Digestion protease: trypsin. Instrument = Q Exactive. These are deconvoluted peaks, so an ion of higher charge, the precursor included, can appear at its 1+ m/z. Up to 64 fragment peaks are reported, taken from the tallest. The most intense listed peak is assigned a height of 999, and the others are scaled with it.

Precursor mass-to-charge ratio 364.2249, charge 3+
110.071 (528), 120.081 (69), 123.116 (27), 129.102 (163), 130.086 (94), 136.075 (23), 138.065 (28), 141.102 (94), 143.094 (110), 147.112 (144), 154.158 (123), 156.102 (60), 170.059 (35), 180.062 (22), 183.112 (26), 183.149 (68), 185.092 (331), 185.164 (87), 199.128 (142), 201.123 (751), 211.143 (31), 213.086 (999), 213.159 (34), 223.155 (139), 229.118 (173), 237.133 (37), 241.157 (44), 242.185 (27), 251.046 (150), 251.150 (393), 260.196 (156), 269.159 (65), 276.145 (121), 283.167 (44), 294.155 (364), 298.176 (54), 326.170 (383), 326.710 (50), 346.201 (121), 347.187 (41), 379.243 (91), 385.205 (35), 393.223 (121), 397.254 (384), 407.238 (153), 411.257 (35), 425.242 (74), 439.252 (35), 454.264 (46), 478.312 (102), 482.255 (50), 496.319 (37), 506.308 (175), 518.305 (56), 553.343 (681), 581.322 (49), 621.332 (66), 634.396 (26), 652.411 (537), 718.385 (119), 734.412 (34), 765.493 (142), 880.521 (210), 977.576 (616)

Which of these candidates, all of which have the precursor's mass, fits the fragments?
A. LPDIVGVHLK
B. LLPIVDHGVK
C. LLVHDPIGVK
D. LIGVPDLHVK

The answer is LPDIVGVHLK, option A.

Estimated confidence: 99%
Assignments: {"110.07": "immonium H", "129.10": "y1-H2O", "130.09": "y1-NH3", "147.11": "y1", "183.15": "a2", "185.09": "int(PD-CO)", "185.16": "int(IV-CO)", "199.13": "y3²⁺", "201.12": "int(DI-CO)", "211.14": "b2", "213.09": "int(PD)", "213.16": "int(IV)", "223.16": "int(HL-CO)", "229.12": "int(DI)", "237.13": "int(VH)", "242.19": "y2-H2O", "251.15": "int(HL)", "260.20": "y2", "294.16": "int(GVH)", "298.18": "a3", "326.17": "b3", "326.71": "y6²⁺", "379.24": "y3-H2O", "385.21": "int(DIVG)", "393.22": "int(VGVH)", "397.25": "y3", "407.24": "b8-H2O²⁺", "411.26": "a4", "439.25": "b4", "478.31": "y4-H2O", "496.32": "y4", "553.34": "y5", "652.41": "y6", "765.49": "y7", "880.52": "y8", "977.58": "y9"}